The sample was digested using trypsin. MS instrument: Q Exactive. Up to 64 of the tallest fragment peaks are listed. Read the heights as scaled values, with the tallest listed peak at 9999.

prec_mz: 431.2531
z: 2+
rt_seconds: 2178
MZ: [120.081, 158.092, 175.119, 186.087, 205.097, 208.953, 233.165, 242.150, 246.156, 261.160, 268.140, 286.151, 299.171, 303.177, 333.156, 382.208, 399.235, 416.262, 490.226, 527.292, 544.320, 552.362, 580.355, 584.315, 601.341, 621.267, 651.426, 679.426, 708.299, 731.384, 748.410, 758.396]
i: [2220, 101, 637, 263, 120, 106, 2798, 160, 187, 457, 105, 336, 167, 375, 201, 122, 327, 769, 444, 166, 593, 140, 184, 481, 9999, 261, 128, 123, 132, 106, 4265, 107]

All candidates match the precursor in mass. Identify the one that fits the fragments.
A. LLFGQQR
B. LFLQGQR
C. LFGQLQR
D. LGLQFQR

Select C (LFGQLQR). Matches among the b and y ions: 3 for A, 5 for B, 7 for C and 3 for D.

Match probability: 0.90
Peak annotations: y1 (175.12) | y2 (303.18) | y3 (416.26) | y4 (544.32) | y5 (601.34) | y6 (748.41) | b2 (261.16) | y1-NH3 (158.09) | y2-NH3 (286.15) | y3-NH3 (399.24) | y4-NH3 (527.29) | y5-NH3 (584.32) | y6-NH3 (731.38) | a2 (233.17) | int(GQ) (186.09) | int(FG) (205.10) | int(QL) (242.15) | int(GQL) (299.17) | int(FGQ) (333.16) | imm. F (120.08)